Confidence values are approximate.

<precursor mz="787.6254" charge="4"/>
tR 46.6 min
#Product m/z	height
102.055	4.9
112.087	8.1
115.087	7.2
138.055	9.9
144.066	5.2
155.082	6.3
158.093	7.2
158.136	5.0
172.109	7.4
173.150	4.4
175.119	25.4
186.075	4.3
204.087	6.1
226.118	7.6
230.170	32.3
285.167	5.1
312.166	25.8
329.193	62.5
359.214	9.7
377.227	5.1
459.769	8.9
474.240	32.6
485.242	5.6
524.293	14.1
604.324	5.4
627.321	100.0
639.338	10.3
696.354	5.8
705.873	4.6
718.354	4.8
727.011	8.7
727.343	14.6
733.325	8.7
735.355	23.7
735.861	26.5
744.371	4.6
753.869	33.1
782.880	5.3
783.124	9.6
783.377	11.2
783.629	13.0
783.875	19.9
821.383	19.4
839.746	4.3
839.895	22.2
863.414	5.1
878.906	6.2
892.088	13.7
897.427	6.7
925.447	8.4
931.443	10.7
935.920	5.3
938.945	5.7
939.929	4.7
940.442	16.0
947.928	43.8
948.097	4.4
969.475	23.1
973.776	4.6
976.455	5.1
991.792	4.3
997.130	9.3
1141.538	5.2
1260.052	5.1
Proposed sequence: (+229.16)-EDSK(+229.16)ETENDGDTDGARPQASQEPGR - almost certain, 99%
Formula: C120[13C]8H205N37[15N]2O53
Precursor mass error: -0.9 ppm
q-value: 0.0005
Observed mass: 3146.472 Da
Residues the ladder does not order: S3-K4, T6-E7, G10-D11, T12-D13, A15-R16, P17-Q18, A19-Q21, P23-G24
Matched peaks: 102.055 [imm(E)] | 112.087 [imm(R-NH3)] | 155.082 [int. PG] | 158.093 [y1-NH3] | 175.119 [y1] | 226.118 [int. PQ] | 230.170 [intact tag] | 285.167 [int. GAR] | 312.166 [y3-NH3] | 329.193 [y3] | 359.214 [b1] | 459.769 [b4++] | 474.240 [b2] | 485.242 [y9++] | 524.293 [b5++] | 627.321 [y12++] | 639.338 [b7++] | 696.354 [b8++] | 727.011 [b16+++] | 727.343 [y7-NH3] | 735.355 [y14++] | 735.861 [y14++ iso1] | 744.371 [y7] | 753.869 [b9++] | 783.124 [prec-H2O++++] | 783.377 [prec-NH3++++] | 783.629 [prec-NH3++++ iso1] | 783.875 [y15-H2O++] | 821.383 [y16++] | 839.895 [b11++] | 878.906 [y17++] | 892.088 [y23+++] | 897.427 [b21+++] | 935.920 [y18++] | 940.442 [b22+++] | 947.928 [b13++] | 969.475 [y9] | 976.455 [b14++] | 991.792 [b24+++]

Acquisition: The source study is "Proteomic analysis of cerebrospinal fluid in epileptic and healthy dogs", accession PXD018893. Organism: Canis lupus familiaris. Enzyme: trypsin. Acquisition instrument: Q Exactive Plus.